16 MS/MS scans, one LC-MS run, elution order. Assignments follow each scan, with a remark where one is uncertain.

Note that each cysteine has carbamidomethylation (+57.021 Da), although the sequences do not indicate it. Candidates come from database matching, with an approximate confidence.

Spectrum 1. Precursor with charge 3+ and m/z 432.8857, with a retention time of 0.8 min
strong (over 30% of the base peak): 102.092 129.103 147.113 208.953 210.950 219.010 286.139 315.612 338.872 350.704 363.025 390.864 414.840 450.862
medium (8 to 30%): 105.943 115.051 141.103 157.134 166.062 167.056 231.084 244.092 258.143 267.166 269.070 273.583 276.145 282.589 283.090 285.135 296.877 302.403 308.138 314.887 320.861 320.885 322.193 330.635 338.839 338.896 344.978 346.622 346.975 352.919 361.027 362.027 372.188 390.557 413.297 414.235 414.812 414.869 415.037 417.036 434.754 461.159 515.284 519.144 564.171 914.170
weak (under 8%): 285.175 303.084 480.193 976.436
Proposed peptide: no peptide assigned
Measured neutral mass: 1295.635 Da

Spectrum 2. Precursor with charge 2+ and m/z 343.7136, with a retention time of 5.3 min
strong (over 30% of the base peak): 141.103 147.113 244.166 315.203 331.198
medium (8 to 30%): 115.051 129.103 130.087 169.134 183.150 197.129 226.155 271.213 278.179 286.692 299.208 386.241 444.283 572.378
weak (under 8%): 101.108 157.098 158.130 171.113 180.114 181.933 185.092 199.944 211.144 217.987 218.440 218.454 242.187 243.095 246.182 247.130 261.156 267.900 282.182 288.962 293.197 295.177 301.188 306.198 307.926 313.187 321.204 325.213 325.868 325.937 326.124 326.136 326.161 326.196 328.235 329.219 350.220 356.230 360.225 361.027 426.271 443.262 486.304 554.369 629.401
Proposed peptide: IGKSGPK
Posterior probability: 55%
Measured neutral mass: 685.413 Da
Assignments: 147.113: y1; 244.166: y2; 301.188: y3; 171.113: b2; 299.208: b3; 386.241: b4; 443.262: b5; 129.103: y1-18; 130.087: y1-17; 226.155: y2-18; 282.182: b3-17; 271.213: a3; 101.108: immonium K

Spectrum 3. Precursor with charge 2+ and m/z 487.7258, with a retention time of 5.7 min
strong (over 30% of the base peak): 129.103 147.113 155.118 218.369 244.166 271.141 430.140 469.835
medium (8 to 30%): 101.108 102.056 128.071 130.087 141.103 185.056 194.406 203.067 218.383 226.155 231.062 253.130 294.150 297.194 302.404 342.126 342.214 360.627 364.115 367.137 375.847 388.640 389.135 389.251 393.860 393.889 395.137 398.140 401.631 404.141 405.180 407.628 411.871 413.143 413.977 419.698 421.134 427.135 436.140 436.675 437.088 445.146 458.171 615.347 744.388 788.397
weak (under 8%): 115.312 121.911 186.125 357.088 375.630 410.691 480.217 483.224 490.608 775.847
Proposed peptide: DDEEK[GG]PK
Posterior probability: 60%
Measured neutral mass: 973.437 Da
Assignments: 147.113: y1; 244.166: y2; 615.347: y4; 744.388: y5; 231.062: b2; 129.103: y1-18; 130.087: y1-17; 226.155: y2-18; 203.067: a2; 101.108: immonium K; 102.056: immonium E

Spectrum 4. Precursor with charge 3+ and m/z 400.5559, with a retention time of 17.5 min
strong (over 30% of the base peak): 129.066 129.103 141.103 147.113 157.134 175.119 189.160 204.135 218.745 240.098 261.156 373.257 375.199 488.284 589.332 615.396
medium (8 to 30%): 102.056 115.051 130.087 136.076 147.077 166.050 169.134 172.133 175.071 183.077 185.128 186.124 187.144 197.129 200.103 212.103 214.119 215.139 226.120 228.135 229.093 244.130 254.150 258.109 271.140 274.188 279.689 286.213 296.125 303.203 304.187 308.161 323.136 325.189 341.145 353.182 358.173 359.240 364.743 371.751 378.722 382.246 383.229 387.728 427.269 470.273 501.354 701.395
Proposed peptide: AQGK[GG]NVEAIR
Posterior probability: 80%
Measured neutral mass: 1198.646 Da
Assignments: 175.119: y1; 359.240: y3; 488.284: y4; 701.395: y6; 200.103: b2; 470.273: y4-18; 183.077: b2-17; 240.098: b3-17; 102.056: immonium E

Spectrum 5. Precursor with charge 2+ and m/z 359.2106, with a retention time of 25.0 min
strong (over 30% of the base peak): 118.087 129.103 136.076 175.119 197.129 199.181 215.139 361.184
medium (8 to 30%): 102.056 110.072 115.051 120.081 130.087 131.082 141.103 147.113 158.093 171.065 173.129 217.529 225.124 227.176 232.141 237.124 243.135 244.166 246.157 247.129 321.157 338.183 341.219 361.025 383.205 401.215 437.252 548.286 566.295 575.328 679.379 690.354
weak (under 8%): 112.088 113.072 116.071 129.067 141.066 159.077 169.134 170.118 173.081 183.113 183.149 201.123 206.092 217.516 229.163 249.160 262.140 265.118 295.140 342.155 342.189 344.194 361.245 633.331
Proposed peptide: not identified
Measured neutral mass: 716.407 Da

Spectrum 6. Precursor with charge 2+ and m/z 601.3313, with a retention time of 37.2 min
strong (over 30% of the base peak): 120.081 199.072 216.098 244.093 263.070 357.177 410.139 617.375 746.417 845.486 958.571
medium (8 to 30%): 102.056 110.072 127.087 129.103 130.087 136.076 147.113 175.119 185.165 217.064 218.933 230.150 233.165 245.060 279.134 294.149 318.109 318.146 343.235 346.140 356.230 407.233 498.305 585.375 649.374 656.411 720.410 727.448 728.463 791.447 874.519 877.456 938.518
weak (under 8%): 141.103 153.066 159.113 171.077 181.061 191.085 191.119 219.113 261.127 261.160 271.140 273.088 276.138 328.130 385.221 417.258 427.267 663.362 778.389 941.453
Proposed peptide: DQIIDSLK[GG]R
Posterior probability: 70%
Measured neutral mass: 1200.648 Da
Assignments: 175.119: y1; 417.258: y2; 617.375: y4; 845.486: y6; 958.571: y7; 244.093: b2; 357.177: b3; 216.098: a2

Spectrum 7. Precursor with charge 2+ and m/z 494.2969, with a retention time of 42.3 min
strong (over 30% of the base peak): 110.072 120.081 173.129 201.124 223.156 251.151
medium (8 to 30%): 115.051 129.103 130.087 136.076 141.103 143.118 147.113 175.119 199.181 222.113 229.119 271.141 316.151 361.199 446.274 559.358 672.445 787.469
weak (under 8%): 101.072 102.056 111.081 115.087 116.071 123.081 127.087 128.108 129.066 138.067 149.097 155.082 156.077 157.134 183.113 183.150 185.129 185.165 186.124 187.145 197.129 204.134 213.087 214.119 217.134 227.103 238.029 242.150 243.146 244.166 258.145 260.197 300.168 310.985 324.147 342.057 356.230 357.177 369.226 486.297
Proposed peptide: SLDILK[GG]GK
Posterior probability: 95%
Measured neutral mass: 986.579 Da
Assignments: 147.113: y1; 204.134: y2; 446.274: y3; 559.358: y4; 672.445: y5; 787.469: y6; 201.124: b2; 316.151: b3; 129.103: y1-18; 130.087: y1-17; 186.124: y2-18; 183.113: b2-18; 173.129: a2

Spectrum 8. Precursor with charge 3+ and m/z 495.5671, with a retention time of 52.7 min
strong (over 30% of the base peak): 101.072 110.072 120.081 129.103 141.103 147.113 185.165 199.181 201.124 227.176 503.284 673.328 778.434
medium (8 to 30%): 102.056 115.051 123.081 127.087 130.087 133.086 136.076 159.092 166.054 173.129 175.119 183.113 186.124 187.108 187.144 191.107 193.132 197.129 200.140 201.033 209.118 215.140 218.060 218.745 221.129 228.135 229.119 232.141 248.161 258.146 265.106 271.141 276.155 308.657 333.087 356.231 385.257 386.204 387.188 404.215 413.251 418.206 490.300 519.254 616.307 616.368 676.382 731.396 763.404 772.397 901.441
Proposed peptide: GCDVTFEWK[GG]TK
Posterior probability: 90%
Measured neutral mass: 1483.679 Da
Assignments: 147.113: y1; 248.161: y2; 490.300: y3; 676.382: y4; 218.060: b2; 333.087: b3; 129.103: y1-18; 130.087: y1-17; 102.056: immonium E; 120.081: immonium F; 159.092: immonium W

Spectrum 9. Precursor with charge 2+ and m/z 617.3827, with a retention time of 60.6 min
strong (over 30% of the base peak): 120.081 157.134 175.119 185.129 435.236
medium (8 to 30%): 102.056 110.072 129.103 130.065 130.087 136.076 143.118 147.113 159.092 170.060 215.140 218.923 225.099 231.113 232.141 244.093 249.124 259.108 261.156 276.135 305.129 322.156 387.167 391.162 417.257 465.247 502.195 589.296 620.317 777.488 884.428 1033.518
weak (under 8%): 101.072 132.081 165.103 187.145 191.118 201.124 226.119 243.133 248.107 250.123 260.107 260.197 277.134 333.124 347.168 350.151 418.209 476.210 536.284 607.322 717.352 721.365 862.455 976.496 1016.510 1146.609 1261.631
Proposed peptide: ITK[GG]YQLLLK
Posterior probability: 65%
Measured neutral mass: 1232.751 Da
Assignments: 147.113: y1; 260.197: y2; 777.488: y6; 215.140: b2; 129.103: y1-18; 130.087: y1-17; 187.145: a2; 101.072: immonium Q; 136.076: immonium Y
Further peaks fit a co-eluting peptide: WYYNAAGFNK, charge 2, m/z 617.29; its peaks: 261.156: y2; 350.151: b2; 465.247: y4; 536.284: y5; 607.322: y6; 721.365: y7; 884.428: y8

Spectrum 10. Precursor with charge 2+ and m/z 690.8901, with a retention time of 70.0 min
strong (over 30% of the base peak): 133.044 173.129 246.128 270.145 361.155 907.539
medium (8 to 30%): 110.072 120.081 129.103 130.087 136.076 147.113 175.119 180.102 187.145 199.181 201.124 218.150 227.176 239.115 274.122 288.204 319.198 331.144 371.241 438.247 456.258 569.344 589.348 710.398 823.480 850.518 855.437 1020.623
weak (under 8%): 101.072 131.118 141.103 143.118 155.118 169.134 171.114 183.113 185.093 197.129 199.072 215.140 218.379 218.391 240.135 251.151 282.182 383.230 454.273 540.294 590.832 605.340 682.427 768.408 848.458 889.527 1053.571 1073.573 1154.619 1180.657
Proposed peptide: SLCLGPALIHTAK
Posterior probability: 99%
Measured neutral mass: 1379.766 Da
Assignments: 147.113: y1; 218.150: y2; 319.198: y3; 456.258: y4; 569.344: y5; 682.427: y6; 850.518: y8; 907.539: y9; 454.273: y9(2+); 1020.623: y10; 1180.657: y11; 590.832: y11(2+); 201.124: b2; 361.155: b3; 129.103: y1-18; 130.087: y1-17; 438.247: y4-18; 889.527: y9-18; 183.113: b2-18; 173.129: a2; 143.118: int LG-28; 171.114: int LG; 199.181: int LI-28; 227.176: int LI; 239.115: int HT; 246.128: int LC-28; 251.151: int IH; 274.122: int LC; 282.182: int PAL; 331.144: int CLG; 110.072: immonium H; 133.044: immonium C(cam)

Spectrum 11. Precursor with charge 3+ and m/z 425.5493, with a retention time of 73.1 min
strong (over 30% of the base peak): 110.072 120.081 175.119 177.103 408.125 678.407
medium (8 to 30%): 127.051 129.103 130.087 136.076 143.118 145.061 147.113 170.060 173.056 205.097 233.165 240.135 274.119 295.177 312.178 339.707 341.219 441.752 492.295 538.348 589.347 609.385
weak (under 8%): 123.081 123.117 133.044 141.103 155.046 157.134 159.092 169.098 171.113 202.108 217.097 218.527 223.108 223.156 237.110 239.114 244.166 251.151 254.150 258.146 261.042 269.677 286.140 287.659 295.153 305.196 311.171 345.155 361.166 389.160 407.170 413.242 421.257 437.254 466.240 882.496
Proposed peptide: no reliable match
Measured neutral mass: 1273.626 Da

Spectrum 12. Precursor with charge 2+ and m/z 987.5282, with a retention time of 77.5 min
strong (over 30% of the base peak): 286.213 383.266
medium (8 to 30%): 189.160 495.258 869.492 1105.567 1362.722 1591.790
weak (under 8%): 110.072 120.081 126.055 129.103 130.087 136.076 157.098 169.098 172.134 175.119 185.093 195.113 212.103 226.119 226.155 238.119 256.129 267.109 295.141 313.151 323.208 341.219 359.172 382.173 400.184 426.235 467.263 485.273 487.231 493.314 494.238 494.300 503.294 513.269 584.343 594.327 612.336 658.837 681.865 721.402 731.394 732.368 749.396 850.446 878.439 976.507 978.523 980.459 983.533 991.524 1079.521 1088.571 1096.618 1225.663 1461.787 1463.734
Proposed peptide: unidentified
Measured neutral mass: 1973.042 Da

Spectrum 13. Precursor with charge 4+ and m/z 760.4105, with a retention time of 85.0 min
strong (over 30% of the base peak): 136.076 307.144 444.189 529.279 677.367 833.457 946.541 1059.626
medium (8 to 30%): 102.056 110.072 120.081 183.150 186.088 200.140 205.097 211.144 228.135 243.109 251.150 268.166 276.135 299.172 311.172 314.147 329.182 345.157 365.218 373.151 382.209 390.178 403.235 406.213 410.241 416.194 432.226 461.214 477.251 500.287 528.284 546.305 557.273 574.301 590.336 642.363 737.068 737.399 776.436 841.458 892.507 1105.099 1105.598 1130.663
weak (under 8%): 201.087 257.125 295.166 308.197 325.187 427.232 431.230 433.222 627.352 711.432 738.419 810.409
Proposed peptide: unassigned
Measured neutral mass: 3037.613 Da
A peptide near this m/z would explain some peaks: FGANAILGVSLAVCK, charge 2, m/z 760.42; its peaks: 205.097: b2; 276.135: b3; 307.144: y2; 390.178: b4; 406.213: y3; 461.214: b5; 477.251: y4; 574.301: b6; 590.336: y5; 677.367: y6; 776.436: y7; 833.457: y8; 946.541: y9; 1059.626: y10; 1130.663: y11

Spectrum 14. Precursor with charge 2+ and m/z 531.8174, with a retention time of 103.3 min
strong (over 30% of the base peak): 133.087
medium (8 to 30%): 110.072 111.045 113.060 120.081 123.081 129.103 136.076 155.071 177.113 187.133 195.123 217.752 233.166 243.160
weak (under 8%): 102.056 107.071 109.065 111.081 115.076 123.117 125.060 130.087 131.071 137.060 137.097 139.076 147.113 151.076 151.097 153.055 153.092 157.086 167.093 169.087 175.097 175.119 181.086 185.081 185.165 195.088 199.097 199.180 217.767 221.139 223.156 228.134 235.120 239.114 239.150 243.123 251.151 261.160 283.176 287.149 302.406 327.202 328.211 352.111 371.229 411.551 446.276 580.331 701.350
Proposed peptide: not identified
Measured neutral mass: 1061.620 Da

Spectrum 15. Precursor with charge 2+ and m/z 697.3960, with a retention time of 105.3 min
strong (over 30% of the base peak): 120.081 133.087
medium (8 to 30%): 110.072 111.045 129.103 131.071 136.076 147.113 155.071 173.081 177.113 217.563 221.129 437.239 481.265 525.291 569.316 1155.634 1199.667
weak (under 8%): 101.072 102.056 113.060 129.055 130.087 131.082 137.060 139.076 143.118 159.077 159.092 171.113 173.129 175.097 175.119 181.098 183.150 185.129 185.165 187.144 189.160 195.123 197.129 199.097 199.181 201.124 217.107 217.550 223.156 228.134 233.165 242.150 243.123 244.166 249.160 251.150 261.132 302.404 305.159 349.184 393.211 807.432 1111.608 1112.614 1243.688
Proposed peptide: unassigned
Measured neutral mass: 1392.777 Da

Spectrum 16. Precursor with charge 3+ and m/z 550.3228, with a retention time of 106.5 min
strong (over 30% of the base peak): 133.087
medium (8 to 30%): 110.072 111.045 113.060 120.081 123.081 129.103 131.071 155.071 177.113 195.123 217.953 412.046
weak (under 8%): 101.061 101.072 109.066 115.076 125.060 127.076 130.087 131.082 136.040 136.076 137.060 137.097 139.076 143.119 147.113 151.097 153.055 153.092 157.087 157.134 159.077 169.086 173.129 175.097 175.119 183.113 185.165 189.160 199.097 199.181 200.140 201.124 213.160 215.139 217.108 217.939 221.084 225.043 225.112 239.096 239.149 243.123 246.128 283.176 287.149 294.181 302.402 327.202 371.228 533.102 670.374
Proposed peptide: no reliable match
Measured neutral mass: 1647.947 Da

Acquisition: The sample originates from Homo sapiens. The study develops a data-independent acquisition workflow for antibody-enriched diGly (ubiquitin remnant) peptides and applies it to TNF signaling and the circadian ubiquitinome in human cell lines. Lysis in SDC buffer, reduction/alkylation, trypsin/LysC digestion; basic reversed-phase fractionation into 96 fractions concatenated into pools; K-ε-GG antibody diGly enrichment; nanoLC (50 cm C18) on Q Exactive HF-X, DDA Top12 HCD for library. Conditions of this sample: strain: U2OS; material: cells; treatment: MG132 (proteasome inhibitor); dose: 10 µM; time: 4 h; medium: DMEM with 10% fetal bovine serum; extract: diGly (K-ε-GG) antibody enrichment; fraction: pool P1. The protease here was trypsin. The method of fragmentation was HCD.